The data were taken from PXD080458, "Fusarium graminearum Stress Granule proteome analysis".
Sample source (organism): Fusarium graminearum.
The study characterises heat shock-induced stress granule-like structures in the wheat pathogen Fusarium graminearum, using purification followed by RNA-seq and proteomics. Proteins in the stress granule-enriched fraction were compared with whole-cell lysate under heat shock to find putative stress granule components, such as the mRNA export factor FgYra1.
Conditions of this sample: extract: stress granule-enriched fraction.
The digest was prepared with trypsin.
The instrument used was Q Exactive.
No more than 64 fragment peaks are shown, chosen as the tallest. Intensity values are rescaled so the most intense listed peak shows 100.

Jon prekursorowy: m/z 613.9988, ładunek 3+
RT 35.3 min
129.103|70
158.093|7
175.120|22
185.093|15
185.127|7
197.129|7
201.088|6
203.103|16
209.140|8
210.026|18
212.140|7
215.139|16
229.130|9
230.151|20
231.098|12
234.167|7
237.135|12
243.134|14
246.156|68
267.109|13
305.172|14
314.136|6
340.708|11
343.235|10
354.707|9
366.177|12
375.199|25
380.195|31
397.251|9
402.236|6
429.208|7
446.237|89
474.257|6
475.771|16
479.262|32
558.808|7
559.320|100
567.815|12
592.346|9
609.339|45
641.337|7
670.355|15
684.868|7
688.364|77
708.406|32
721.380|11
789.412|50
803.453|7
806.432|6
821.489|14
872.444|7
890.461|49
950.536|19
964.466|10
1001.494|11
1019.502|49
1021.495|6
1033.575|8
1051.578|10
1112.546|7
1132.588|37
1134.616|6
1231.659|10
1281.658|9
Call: TKIEHVLETTELAEAR
Est. probability: 98%
Could also be: -
PTMs: none
Formula: C79H134N22O28
Calculated monoisotopic mass: 1838.9738 Da
Bond coverage: 14 of 15
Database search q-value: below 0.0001
Protein match: rRNA adenine N(6)-methyltransferase (FUG_LOCUS89308, A0A2H3HCT4)
Residues: 307-322
Order taken from the database: T1-K2
Fragment assignments:
129.103|70 ?
158.093|7 y1-NH3
175.120|22 y1
185.093|15 internal TT-H2O
185.127|7 internal LA
197.129|7 ?
201.088|6 internal AE
203.103|16 internal TT
209.140|8 internal HV-CO
210.026|18 ?
212.140|7 b2-H2O
215.139|16 internal IE-CO
229.130|9 y2-NH3
230.151|20 b2
231.098|12 internal ET
234.167|7 ?
237.135|12 internal HV
243.134|14 internal IE
246.156|68 y2
267.109|13 internal EH
305.172|14 b5^2
314.136|6 ?
340.708|11 ?
343.235|10 b3
354.707|9 b6^2
366.177|12 internal EHV
375.199|25 y3
380.195|31 internal IEH
397.251|9 ?
402.236|6 ?
429.208|7 y4-NH3
446.237|89 y4
474.257|6 ?
475.771|16 b8^2
479.262|32 internal IEHV
558.808|7 ?
559.320|100 y5
567.815|12 b10-H2O^2
592.346|9 ?
609.339|45 b5
641.337|7 b11^2
670.355|15 y6-H2O
684.868|7 y12^2
688.364|77 y6
708.406|32 b6
721.380|11 ?
789.412|50 y7
803.453|7 ?
806.432|6 ?
821.489|14 b7
872.444|7 y8-H2O
890.461|49 y8
950.536|19 b8
964.466|10 ?
1001.494|11 y9-H2O
1019.502|49 y9
1021.495|6 ?
1033.575|8 b9-H2O
1051.578|10 b9
1112.546|7 ?
1132.588|37 y10
1134.616|6 b10-H2O
1231.659|10 y11
1281.658|9 b11